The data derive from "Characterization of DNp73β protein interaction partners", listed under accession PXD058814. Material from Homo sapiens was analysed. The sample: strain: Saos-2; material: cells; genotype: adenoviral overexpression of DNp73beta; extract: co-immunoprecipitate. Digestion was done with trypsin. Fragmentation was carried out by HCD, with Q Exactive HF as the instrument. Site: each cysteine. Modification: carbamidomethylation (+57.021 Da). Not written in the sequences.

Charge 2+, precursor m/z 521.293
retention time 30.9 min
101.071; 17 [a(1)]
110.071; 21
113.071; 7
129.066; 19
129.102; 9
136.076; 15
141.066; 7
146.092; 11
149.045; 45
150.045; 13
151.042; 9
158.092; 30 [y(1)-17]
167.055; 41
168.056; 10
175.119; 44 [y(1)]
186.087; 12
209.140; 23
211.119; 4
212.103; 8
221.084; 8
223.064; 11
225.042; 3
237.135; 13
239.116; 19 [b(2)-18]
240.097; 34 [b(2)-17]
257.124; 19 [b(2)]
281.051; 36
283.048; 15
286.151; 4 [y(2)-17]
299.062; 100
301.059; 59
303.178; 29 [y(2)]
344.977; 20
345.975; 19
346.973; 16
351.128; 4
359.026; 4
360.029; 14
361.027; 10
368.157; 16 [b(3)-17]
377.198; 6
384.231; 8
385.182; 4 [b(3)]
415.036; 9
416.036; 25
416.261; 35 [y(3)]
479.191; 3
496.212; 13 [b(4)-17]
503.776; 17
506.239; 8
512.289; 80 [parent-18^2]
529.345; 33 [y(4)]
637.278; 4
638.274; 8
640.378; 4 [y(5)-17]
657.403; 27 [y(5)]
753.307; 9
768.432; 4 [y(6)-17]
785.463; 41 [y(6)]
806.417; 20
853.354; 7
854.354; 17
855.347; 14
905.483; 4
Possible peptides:
* QQQQLLQR	99%
Molecular formula: C43H76N16O14; Protein: Tumor protein p73 (TP73, O15350); Residues: 391-398; Species: Homo sapiens; Observed mass: 1040.571 Da